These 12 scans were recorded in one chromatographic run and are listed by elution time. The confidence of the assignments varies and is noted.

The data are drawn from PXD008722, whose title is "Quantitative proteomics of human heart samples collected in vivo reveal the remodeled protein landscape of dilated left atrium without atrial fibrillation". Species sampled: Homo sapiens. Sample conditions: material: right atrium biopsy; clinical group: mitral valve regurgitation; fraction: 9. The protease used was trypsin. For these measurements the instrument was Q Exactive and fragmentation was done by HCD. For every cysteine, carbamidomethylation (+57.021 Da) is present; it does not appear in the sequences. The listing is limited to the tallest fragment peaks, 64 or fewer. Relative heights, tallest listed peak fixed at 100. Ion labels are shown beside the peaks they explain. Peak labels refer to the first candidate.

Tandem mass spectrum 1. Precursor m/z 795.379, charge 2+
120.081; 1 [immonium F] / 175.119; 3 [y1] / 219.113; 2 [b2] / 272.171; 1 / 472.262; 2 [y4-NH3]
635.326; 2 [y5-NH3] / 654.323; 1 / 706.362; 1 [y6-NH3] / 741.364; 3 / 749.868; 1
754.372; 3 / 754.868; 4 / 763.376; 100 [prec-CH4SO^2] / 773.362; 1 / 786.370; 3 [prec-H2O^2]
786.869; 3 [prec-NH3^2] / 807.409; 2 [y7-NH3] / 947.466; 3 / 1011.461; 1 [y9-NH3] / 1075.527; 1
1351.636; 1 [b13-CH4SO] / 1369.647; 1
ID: FASQQGM[Oxidation]TAYGTRR - 60%

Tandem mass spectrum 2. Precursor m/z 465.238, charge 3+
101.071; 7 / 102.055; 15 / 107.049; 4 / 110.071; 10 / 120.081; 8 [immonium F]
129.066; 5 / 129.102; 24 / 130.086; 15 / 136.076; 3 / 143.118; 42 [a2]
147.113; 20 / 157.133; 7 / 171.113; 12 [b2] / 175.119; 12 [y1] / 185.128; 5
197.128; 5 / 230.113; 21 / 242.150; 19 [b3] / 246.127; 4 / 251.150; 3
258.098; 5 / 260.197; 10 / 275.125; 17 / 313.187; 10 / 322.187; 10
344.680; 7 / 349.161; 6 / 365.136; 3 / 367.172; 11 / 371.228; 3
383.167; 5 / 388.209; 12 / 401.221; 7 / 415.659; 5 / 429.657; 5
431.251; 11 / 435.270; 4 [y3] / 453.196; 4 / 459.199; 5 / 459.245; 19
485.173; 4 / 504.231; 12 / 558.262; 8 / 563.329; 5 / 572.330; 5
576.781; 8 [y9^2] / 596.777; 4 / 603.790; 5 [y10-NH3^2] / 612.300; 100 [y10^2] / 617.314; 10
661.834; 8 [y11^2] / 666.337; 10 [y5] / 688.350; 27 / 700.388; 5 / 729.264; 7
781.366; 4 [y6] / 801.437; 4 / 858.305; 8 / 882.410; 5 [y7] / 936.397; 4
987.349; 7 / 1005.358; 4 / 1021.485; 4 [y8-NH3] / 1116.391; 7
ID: AVANRTDACFIR - 99%

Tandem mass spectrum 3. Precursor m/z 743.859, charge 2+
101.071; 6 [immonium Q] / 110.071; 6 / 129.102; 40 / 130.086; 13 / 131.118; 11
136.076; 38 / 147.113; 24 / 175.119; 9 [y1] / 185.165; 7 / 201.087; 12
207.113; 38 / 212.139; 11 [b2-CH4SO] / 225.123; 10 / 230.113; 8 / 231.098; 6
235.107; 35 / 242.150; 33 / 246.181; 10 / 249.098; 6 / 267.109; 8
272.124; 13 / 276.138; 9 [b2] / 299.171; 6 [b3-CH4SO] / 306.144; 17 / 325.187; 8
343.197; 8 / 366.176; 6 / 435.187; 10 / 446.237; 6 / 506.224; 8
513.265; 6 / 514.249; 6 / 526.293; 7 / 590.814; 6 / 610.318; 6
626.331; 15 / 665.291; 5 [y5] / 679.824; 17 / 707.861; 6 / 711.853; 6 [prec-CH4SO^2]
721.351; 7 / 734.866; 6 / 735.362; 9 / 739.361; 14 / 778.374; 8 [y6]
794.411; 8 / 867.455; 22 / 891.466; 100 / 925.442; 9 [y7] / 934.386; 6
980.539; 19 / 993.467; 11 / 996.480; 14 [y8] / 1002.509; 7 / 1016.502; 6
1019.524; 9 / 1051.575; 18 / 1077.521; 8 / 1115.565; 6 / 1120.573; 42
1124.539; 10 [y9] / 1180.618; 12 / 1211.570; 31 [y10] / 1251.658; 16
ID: M[Oxidation]KSQAFIEMETR - 90%
Another precursor seems to contribute: AYAEALKENSYVK (2+, m/z 743.38): 147.113 y1, 235.107 b2, 246.181 y2, 306.144 b3, 435.187 b4, 506.224 b5, 610.318 y5, 739.361 y6, 867.455 y7, 980.539 y8, 1051.575 y9, 1077.521 b10, 1180.618 y10, 1251.658 y11

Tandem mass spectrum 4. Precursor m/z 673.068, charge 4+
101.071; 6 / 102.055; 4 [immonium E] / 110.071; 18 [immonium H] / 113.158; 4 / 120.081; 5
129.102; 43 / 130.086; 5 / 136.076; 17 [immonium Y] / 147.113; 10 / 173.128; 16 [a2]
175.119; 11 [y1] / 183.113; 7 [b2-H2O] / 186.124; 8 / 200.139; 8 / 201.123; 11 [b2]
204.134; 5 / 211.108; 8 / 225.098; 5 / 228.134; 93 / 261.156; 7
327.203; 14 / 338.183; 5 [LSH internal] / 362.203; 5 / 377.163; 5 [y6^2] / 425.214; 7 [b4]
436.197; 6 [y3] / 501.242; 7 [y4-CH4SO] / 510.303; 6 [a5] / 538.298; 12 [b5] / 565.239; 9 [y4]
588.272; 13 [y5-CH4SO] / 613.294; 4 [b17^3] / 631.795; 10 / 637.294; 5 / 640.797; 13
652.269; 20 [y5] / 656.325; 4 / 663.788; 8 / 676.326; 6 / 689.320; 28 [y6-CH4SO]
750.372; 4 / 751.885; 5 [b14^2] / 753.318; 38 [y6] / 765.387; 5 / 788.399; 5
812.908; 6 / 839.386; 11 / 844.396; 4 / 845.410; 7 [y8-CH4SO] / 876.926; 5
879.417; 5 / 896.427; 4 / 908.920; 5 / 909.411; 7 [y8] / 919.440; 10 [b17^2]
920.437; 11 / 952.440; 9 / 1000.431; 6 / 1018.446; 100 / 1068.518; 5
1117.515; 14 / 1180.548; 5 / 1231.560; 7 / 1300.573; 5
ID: SLSHLPLHSSKEDAYDGVTSENM[Oxidation]R - 90%

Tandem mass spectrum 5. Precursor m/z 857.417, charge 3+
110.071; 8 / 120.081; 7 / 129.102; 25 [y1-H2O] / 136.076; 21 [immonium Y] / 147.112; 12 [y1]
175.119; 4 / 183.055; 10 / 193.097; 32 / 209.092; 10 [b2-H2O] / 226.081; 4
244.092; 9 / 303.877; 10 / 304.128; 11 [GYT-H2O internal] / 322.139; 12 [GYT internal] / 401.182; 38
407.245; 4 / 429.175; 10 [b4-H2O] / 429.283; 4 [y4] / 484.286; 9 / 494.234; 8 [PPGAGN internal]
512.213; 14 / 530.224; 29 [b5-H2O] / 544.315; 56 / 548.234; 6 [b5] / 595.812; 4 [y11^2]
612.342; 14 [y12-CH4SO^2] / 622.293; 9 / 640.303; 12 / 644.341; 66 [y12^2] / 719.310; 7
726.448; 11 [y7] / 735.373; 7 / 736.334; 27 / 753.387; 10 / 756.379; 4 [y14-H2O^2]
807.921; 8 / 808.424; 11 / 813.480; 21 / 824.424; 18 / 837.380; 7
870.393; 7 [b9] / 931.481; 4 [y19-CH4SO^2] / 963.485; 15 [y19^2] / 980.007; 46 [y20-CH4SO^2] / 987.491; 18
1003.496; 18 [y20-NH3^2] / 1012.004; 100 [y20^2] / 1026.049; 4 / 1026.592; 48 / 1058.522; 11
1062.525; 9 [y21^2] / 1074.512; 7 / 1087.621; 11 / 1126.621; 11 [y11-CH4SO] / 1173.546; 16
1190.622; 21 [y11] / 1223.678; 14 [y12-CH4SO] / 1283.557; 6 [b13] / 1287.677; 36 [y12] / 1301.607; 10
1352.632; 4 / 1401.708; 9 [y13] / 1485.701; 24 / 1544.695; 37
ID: EPGYTPPGAGNQNPPGM[Oxidation]YPVTGPKK - 90%

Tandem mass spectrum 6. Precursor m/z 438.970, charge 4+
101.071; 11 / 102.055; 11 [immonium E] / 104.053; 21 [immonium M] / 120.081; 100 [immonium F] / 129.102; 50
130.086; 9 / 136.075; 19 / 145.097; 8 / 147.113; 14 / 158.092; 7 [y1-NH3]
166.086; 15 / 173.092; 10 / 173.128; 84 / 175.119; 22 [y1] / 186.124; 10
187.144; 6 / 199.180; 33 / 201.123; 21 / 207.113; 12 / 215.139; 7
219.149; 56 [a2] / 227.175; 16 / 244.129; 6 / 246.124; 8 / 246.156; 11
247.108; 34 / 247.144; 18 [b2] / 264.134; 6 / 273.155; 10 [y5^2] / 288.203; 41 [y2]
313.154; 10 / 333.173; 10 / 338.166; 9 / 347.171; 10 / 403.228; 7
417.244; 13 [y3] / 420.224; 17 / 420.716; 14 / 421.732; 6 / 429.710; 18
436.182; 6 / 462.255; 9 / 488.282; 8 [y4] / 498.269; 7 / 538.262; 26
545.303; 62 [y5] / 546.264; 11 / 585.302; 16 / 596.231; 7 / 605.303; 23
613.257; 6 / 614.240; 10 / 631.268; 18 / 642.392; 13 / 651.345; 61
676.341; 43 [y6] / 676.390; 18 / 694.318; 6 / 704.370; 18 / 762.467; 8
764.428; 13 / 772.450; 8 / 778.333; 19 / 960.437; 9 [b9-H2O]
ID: VFDKESNGTVMGAELR - 90%

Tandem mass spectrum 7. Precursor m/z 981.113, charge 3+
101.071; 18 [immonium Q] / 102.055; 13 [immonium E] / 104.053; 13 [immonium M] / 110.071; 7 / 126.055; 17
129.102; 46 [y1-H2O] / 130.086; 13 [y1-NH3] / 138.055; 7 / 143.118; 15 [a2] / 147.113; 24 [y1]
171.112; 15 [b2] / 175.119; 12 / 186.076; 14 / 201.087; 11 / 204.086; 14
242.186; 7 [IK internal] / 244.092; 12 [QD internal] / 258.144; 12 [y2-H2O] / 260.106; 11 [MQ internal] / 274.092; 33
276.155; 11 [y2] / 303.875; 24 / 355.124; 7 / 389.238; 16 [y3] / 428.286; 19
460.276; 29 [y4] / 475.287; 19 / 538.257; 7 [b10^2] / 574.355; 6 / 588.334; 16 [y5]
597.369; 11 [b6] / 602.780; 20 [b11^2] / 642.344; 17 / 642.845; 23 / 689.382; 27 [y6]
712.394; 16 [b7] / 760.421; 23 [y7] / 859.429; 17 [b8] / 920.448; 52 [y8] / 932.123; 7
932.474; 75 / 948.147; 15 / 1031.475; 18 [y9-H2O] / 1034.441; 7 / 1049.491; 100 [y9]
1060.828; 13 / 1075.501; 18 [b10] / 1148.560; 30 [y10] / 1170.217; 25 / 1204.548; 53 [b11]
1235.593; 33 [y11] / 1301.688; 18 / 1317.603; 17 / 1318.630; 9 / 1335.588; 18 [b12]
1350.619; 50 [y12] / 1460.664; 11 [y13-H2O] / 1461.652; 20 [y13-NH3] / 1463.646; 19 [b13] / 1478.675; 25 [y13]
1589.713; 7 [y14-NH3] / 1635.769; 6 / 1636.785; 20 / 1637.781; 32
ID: AVIKNADM[Oxidation]SEEMQQDSVECATQALEK - 99%

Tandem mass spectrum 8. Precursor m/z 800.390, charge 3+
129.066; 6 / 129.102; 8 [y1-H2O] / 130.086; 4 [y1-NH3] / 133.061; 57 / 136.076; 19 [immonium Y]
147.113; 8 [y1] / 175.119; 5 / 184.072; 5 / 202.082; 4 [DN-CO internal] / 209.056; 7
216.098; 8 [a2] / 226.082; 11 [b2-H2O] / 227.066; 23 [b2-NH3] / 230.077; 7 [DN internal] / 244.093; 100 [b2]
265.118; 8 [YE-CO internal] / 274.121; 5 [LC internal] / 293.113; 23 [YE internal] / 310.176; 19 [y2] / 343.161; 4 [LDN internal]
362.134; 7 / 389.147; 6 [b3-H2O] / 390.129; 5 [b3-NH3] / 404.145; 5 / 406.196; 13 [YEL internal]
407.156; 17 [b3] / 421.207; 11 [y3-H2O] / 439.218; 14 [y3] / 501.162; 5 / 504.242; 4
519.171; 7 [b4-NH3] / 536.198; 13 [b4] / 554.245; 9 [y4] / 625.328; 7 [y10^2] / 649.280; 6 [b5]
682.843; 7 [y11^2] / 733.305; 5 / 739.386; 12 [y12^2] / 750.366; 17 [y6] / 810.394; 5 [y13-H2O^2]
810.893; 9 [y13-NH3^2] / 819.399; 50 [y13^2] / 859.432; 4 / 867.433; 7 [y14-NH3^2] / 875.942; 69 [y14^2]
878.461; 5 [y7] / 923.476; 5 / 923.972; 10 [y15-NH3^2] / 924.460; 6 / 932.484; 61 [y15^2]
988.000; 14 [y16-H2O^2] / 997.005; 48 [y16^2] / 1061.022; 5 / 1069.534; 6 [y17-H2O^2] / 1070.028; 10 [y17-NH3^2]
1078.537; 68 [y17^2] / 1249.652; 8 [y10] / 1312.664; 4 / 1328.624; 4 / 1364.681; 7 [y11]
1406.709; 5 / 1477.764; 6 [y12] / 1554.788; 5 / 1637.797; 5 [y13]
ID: DQYELLCLDNTRKPVDEYK - 99%

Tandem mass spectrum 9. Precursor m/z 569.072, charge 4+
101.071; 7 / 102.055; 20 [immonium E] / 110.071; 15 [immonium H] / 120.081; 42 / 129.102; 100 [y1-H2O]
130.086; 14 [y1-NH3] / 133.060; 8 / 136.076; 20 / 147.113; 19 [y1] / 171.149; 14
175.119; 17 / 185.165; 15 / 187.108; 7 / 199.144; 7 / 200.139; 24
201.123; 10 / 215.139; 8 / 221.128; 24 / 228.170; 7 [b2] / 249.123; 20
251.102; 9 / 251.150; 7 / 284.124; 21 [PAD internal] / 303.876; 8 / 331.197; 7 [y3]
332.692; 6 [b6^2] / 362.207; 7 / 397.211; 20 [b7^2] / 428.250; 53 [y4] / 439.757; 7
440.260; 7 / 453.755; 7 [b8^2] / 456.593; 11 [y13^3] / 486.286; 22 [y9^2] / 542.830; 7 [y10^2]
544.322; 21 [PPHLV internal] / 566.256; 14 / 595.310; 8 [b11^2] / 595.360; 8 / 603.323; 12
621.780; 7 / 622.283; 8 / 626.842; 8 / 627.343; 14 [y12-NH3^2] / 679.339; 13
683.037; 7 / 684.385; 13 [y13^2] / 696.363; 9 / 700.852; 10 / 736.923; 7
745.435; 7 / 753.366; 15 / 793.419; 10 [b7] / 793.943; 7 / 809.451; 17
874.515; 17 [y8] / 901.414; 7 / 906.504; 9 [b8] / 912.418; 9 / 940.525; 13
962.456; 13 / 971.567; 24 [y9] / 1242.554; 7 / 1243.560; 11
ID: VKLEGHELPADLPPHLVPPSK - 99%

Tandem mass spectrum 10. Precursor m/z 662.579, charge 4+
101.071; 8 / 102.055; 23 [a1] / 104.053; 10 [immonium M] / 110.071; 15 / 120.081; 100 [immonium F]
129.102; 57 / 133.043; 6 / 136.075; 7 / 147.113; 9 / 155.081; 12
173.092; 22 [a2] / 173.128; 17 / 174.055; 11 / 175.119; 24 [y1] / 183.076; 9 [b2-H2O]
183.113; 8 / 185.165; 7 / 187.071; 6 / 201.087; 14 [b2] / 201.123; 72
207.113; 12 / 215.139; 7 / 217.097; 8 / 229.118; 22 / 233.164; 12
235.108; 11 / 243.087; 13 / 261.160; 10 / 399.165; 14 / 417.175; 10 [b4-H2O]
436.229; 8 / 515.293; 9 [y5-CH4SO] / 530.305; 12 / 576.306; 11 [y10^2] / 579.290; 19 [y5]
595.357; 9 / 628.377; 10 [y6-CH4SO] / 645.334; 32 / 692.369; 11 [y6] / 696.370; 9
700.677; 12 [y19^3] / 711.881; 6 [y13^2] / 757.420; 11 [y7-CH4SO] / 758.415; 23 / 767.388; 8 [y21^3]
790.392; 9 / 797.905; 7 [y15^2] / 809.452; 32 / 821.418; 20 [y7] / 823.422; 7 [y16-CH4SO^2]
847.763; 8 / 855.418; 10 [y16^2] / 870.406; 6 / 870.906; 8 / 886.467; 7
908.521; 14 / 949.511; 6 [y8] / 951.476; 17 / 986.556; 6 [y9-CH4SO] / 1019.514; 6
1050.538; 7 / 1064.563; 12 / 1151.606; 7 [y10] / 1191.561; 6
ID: EAFSLFDKDGDGTITTKELGTVM[Oxidation]R - 99%

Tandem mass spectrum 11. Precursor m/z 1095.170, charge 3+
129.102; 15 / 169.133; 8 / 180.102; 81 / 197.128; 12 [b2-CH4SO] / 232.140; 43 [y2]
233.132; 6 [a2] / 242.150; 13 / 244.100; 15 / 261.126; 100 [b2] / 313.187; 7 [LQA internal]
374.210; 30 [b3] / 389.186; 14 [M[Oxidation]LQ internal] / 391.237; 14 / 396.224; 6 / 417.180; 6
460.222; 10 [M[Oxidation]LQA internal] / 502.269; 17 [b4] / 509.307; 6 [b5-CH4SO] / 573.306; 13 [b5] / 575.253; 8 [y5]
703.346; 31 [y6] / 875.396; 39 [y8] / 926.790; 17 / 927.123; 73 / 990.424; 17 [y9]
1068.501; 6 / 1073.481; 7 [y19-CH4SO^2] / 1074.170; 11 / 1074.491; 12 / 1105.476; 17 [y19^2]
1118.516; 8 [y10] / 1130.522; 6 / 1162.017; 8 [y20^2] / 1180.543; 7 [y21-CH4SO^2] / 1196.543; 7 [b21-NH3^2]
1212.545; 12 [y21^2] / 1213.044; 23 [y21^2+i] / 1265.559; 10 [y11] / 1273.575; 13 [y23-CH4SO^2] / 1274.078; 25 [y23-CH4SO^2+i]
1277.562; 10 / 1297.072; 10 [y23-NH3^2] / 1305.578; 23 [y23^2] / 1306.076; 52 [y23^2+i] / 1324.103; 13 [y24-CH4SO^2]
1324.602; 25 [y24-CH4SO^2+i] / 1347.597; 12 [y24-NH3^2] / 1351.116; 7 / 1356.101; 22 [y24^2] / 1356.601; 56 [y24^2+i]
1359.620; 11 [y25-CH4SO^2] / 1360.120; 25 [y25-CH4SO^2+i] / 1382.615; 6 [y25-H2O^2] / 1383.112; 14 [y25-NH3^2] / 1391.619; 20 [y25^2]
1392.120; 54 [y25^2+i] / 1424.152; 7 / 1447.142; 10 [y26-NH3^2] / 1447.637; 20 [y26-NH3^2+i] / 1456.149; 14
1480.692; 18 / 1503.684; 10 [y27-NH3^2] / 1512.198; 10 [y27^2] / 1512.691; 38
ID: IM[Oxidation]LQATGETITEDDIEELM[Oxidation]KDGDKNNDGR - 99%

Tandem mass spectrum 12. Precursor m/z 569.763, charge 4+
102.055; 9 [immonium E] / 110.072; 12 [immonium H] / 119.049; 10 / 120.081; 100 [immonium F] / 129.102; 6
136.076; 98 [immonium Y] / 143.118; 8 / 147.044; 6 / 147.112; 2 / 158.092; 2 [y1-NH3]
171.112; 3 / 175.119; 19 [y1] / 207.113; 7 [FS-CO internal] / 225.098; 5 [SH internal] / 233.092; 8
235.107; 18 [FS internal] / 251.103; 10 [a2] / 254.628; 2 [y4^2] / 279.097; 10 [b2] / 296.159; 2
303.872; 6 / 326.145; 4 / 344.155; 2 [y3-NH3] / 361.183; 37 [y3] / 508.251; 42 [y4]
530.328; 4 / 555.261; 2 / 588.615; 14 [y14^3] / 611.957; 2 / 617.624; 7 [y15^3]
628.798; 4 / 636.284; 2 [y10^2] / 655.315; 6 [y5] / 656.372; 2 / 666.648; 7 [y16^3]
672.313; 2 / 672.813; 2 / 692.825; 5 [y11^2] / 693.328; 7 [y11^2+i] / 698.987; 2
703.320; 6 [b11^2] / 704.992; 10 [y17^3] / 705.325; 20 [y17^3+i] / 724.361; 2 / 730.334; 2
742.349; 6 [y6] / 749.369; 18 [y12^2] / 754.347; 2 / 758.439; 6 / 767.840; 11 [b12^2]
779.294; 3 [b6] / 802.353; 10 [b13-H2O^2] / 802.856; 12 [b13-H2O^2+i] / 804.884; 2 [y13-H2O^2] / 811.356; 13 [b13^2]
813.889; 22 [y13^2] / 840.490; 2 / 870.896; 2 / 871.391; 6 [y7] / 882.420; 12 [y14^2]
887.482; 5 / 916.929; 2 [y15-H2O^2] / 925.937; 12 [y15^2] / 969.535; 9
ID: YDFSHEILRDEESFFGER - 99%